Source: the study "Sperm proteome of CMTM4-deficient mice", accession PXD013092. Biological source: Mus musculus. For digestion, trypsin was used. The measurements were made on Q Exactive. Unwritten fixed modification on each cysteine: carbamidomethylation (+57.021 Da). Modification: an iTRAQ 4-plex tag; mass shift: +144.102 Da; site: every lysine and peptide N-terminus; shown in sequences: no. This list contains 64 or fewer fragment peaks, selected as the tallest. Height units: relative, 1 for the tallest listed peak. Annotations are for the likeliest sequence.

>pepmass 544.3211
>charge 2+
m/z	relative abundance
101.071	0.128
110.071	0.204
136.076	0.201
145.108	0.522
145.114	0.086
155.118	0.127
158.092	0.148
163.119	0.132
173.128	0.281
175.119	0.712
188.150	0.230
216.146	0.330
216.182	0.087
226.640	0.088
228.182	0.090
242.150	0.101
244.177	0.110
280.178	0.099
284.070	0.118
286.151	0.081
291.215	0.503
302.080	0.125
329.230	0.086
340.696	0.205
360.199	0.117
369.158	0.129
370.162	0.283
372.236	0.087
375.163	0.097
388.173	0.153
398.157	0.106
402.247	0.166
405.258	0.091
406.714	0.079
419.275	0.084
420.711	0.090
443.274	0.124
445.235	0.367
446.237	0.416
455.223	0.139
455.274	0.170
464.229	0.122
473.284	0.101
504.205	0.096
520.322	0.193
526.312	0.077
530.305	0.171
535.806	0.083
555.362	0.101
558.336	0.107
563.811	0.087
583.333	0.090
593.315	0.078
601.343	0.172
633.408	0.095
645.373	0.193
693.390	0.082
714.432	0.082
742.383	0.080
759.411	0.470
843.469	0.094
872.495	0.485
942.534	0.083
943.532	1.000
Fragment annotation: 175.12 is y1; 558.34 is y5; 645.37 is y6; 759.41 is y7; 872.50 is y8; 216.15 is b1; 329.23 is b2; 443.27 is b3; 530.31 is b4; 601.34 is b5; 714.43 is b6; 158.09 is y1-17; 286.15 is y2-17; 742.38 is y7-17; 583.33 is b5-18; 188.15 is a1; 535.81 is prec-17^2; 101.07 is imm(Q); 145.11 is intact tag
Peptide: AINSALAQR
Reliability: very high, 99%
Modified residues: only the fixed ones
Formula: C43[13C]3H82N15[15N]O14
Explained intensity: 37%
Bond coverage: 7 of 8
Species: Mus musculus
Neutral mass: 1086.628 Da
Order taken from the database: A7-Q8